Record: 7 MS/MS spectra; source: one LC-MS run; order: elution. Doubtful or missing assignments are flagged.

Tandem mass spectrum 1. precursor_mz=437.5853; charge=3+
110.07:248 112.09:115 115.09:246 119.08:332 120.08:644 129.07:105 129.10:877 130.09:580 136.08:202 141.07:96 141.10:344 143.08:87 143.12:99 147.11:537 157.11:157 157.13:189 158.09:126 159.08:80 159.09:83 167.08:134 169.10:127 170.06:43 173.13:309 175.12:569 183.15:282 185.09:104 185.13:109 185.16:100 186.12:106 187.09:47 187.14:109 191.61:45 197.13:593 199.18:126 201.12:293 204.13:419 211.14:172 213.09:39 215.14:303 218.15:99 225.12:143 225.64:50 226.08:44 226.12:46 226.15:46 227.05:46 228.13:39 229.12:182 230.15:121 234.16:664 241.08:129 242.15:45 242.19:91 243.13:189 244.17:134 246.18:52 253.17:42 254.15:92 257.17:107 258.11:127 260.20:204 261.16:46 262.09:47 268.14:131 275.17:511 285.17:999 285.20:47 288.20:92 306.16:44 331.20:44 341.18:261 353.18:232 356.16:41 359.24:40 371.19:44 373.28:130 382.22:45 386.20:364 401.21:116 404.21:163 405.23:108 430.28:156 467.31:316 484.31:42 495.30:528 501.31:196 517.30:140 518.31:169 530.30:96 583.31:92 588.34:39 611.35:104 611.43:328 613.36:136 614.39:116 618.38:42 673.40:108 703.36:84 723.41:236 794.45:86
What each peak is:
147.11,y1+ +K
218.15,y2+ +A
404.21,y3+ +E(+57.02)
517.30,y4+ +I
588.34,y5+ +A
703.36,y6+ +D
285.17,b2+ +RQ
382.22,b3+ +P
191.61,b3++
495.30,b4+ +I
723.41,b6+ +LD
794.45,b7+ +A
129.10,y1-H2O+
130.09,y1-NH3+
201.12,y2-NH3+
386.20,y3-H2O+
268.14,b2-NH3+
257.17,a2+
467.31,a4+
353.18,internal-AIE(+57.02)-H2O
371.19,internal-AIE(+57.02)
112.09,imm R-NH3
Top candidate: RQPILDAIE(+57.02)AK
Estimated confidence: 70%

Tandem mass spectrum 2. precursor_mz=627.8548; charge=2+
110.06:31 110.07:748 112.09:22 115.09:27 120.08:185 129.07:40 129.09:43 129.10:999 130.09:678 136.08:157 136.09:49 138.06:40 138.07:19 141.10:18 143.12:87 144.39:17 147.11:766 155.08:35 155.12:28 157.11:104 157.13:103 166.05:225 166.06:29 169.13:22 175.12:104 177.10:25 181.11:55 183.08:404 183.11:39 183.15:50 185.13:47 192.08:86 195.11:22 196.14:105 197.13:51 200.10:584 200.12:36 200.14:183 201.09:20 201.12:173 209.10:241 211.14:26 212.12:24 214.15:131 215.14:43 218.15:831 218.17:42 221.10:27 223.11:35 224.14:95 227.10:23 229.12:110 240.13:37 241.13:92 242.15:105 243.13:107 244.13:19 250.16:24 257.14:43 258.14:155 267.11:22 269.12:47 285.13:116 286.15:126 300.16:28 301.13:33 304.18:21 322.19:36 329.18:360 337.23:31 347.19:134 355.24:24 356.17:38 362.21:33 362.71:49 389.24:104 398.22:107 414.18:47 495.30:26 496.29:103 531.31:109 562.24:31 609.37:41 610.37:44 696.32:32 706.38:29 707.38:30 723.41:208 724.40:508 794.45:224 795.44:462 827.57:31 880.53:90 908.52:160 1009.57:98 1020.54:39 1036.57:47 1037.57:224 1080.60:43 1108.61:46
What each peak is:
147.11,y1+ +K
218.15,y2+ +A
347.19,y3+ +E
531.31,y5+ +AI
286.15,b2+ +RQ(+0.98)
496.29,b4+ +PI
609.37,b5+ +L
724.40,b6+ +D
362.71,b6++
795.44,b7+ +A
398.22,b7++
908.52,b8+ +I
1037.57,b9+ +E
1108.61,b10+ +A
129.10,y1-H2O+
130.09,y1-NH3+
200.14,y2-H2O+
201.12,y2-NH3+
329.18,y3-H2O+
1080.60,y10-H2O+
269.12,b2-NH3+
706.38,b6-H2O+
707.38,b6-NH3+
1020.54,b9-NH3+
1009.57,a9+
157.13,internal-AI-CO
183.08,internal-EA-H2O
183.15,internal-PI-CO
185.13,internal-AI
201.09,internal-EA
211.14,internal-PI
215.14,internal-IE-CO
227.10,internal-Q(+0.98)P
229.12,internal-LD
243.13,internal-IE
300.16,internal-LDA
112.09,imm R-NH3
Top candidate: RQ(+0.98)PILDAIEAK
Estimated confidence: 99%
Mods: deamidation on Q2
Molecular formula: C55H95N15O18
Mass error: -2.3 ppm

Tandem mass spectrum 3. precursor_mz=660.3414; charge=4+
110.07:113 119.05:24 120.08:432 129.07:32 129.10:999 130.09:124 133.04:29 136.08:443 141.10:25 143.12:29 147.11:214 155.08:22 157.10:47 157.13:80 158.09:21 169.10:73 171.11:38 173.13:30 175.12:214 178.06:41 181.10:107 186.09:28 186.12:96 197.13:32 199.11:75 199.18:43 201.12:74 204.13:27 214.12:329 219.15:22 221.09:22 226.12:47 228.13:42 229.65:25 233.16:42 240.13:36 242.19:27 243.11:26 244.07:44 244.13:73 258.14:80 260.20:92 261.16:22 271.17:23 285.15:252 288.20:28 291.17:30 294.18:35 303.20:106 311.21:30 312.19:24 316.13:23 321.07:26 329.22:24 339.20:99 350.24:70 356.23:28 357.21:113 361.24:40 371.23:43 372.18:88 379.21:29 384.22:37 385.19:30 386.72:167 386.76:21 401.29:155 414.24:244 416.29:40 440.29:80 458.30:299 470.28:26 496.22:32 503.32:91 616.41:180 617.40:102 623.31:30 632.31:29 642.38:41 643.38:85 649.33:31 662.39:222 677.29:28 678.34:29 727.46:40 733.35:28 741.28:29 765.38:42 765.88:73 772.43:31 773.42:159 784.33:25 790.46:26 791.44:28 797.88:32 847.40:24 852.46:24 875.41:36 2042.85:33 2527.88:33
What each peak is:
147.11,y1+ +K
260.20,y2+ +I
361.24,y3+ +T
458.30,y4+ +P
229.65,y4++
662.39,y6+ +GF
157.10,b1+ +(+57.02)-V
214.12,b2+ +G
285.15,b3+ +A
384.22,b4+ +V
765.38,b15++
875.41,b17++ +YG
130.09,y1-NH3+
242.19,y2-H2O+
440.29,y4-H2O+
294.18,y5-H2O++
772.43,y7-H2O+
773.42,y7-NH3+
386.72,y7-H2O++
129.10,a1+
186.12,a2+
356.23,a4+
129.07,internal-GA
143.12,internal-AV-CO
158.09,internal-GQ-CO
171.11,internal-AV
173.13,internal-SL-CO
181.10,internal-PT-H2O
186.09,internal-GQ
199.11,internal-PT
201.12,internal-SL
221.09,internal-YG
228.13,internal-VQ
240.13,internal-SLG-H2O
243.11,internal-GGQ
244.13,internal-DK
258.14,internal-SLG
312.19,internal-PTI
110.07,imm H
120.08,imm F
136.08,imm Y
765.88,b15++ 13C
Top candidate: (+57.02)-VGAVDADKHHSLGGQYGVQGFPTIK
Estimated confidence: 85%
Mods: carbamidomethylation on the N-terminus
Molecular formula: C117H180N34O36
Mass error: +2.5 ppm

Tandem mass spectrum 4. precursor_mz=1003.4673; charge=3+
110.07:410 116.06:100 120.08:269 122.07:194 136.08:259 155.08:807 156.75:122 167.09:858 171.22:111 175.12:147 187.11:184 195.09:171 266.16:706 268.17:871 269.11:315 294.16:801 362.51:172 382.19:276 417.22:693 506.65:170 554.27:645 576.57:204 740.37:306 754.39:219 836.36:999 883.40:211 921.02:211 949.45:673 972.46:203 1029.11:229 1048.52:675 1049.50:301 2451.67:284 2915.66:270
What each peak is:
175.12,y1+ +R
417.22,y4+ +GAN
554.27,y5+ +H
740.37,y7+ +SV
195.09,b1+ +(+57.02)-H
294.16,b2+ +V
836.36,b7+
949.45,b8+ +I
1048.52,b9+ +V
167.09,a1+
266.16,a2+
155.08,internal-PG
187.11,internal-SV
268.17,internal-PGL
110.07,imm H
136.08,imm Y
Top candidate: (+57.02)-HVNGQDQIVPGLYAC(+57.02)GEAAC(+57.02)ASVHGANR
Estimated confidence: 30%
Other candidates: H(+57.02)VNGQDQIVPGLYAC(+57.02)GEAAC(+57.02)ASVHGANR (10%)

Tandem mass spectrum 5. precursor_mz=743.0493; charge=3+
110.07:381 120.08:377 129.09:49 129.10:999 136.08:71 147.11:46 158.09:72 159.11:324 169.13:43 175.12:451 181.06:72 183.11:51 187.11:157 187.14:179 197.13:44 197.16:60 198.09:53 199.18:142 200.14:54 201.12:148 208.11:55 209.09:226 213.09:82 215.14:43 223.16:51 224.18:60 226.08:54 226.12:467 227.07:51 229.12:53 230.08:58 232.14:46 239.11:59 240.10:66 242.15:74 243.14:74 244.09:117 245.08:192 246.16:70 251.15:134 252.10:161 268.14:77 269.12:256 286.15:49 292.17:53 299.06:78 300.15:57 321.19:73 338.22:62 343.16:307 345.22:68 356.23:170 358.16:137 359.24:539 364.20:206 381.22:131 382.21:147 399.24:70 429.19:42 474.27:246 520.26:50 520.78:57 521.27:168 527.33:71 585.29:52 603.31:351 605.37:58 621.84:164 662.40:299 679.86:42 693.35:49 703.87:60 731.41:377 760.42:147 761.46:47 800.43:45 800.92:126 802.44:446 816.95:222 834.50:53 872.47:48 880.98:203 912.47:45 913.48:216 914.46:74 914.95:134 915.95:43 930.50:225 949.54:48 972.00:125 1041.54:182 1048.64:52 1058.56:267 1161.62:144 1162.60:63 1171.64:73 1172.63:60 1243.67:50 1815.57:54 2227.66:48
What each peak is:
175.12,y1+ +R
246.16,y2+ +A
359.24,y3+ +L
474.27,y4+ +D
603.31,y5+ +E
731.41,y6+ +K
802.44,y7+ +A
930.50,y8+ +Q
1058.56,y9+ +Q
1171.64,y10+ +L
621.84,y11++ +A
914.95,y16++
286.15,b2+ +(+43.01)-NK
399.24,b3+ +L
585.29,b10++
158.09,y1-NH3+
913.48,y8-NH3+
1041.54,y9-NH3+
520.78,y9-H2O++
521.27,y9-NH3++
268.14,b2-H2O+
269.12,b2-NH3+
381.22,b3-H2O+
382.21,b3-NH3+
300.15,internal-DAL
343.16,internal-LND
356.23,internal-KLN
358.16,internal-DLE
Top candidate: (+43.01)-NKLNDLEDALQQAKEDLAR
Estimated confidence: 85%
Mods: carbamylation on the N-terminus
Molecular formula: C92H155N29O35
Mass error: +0.9 ppm

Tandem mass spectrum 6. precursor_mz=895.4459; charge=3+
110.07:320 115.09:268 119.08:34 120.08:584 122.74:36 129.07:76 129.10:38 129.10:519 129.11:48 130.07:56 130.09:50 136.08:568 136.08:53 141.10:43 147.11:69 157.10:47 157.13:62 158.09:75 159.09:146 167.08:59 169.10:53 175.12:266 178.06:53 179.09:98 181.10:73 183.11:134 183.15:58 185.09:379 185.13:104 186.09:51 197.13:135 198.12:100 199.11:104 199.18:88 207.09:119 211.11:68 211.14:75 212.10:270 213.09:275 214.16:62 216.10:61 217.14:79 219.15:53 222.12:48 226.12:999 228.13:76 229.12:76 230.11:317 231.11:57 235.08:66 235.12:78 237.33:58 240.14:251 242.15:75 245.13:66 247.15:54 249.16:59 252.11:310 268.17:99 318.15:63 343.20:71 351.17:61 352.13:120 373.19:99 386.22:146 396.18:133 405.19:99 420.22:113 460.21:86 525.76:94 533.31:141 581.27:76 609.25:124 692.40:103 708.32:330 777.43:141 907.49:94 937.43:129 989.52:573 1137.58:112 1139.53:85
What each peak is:
175.12,y1+ +R
420.22,y4+ +SAS
533.31,y5+ +L
777.43,y7+ +MI
989.52,y9+ +PD
252.11,b2+ +(+57.02)-GH
609.25,b5+ +NGW
708.32,b6+ +V
405.19,b7++ +T
937.43,b8+ +Q
525.76,b9++ +I
158.09,y1-NH3+
245.13,y2-NH3+
396.18,b7-H2O++
460.21,b8-H2O++
343.20,internal-TQI
373.19,internal-PQF
110.07,imm H
120.08,imm F
159.09,imm W
Top candidate: (+57.02)-GHNGWVTQIATTPQFPDMILSASR
Estimated confidence: 35%

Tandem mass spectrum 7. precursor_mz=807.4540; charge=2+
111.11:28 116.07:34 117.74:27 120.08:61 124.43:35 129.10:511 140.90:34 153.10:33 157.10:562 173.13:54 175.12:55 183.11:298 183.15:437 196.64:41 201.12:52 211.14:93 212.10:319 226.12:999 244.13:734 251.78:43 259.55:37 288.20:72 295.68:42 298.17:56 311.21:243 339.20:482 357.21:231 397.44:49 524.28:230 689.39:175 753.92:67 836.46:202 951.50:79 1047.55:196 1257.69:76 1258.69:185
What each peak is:
175.12,y1+ +R
288.20,y2+ +L
689.39,y6+
836.46,y7+ +F
1047.55,y9+ +PN
524.28,y9++
1257.69,y11+ +PL
157.10,b1+ +(+43.01)-I
244.13,b2+ +S
357.21,b3+ +L
226.12,b2-H2O+
339.20,b3-H2O+
129.10,a1+
173.13,internal-SL-CO
183.11,internal-SL-H2O
183.15,internal-LP-CO
201.12,internal-SL
211.14,internal-LP
212.10,internal-PN
298.17,internal-SLP
120.08,imm F
Top candidate: (+43.01)-ISLPLPNFSSLNLR
Estimated confidence: 90%
Mods: carbamylation on the N-terminus
Molecular formula: C73H120N20O21
Mass error: -0.2 ppm

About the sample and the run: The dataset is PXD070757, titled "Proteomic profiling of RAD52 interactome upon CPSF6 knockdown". Species sampled: Homo sapiens. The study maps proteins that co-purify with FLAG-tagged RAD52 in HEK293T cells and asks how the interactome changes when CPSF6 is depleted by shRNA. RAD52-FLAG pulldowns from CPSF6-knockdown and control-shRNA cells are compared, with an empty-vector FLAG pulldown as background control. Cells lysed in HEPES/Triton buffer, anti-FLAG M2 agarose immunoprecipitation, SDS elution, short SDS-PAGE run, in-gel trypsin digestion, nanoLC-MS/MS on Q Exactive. Experimental condition: strain: HEK293T; material: cells; genotype: control shRNA; extract: anti-FLAG immunoprecipitation. The proteins were cleaved with trypsin. Recorded with HCD fragmentation (instrument: Q Exactive).